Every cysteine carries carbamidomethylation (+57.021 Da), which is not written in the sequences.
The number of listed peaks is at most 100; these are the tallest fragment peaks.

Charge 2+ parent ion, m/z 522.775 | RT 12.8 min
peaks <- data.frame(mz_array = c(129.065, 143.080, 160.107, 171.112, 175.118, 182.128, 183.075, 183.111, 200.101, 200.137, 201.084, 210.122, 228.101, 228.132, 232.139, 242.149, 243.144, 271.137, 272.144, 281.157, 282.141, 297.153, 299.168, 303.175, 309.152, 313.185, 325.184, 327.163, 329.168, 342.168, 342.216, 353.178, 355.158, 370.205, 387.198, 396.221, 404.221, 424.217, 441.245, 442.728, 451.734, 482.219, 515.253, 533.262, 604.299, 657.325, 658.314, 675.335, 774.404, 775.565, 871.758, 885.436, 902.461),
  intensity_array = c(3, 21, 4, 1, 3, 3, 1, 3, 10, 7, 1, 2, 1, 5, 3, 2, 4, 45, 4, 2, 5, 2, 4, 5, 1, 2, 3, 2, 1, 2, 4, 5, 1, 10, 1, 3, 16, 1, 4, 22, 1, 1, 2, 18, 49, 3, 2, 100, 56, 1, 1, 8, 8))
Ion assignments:
- 129.07: internal-AG
- 143.08: b2
- 171.11: internal-VA
- 175.12: y1
- 183.08: internal-AE-H2O
- 200.10: internal-AQ
- 200.14: internal-QV-CO
- 201.08: internal-AE
- 228.13: internal-QV
- 232.14: y2
- 242.15: internal-VAA
- 243.14: a3
- 271.14: b3
- 299.17: internal-AQV
- 303.18: y3
- 329.17: y7-H2O 2+
- 353.18: b4-NH3
- 370.21: b4
- 387.20: y4-NH3
- 404.22: y4
- 424.22: b5-NH3
- 441.25: b5
- 442.73: y9-H2O 2+
- 451.73: y9 2+
- 515.25: y5-H2O
- 533.26: y5
- 604.30: y6
- 657.33: y7-H2O
- 658.31: y7-NH3
- 675.34: y7
- 774.40: y8
- 885.44: y9-NH3
- 902.46: y9
Candidate: AAQVAAETAGR (confident)
Monoisotopic mass: 1043.5360 Da
Intensity explained: 90%
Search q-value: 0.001
Precursor neutral mass: 1043.535 Da
Termini: one end was not made by the enzyme
Order not fixed by the main ion series: none

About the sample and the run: The proteins were cleaved with trypsin. Fragmentation: HCD; instrument: Orbitrap Exploris 480.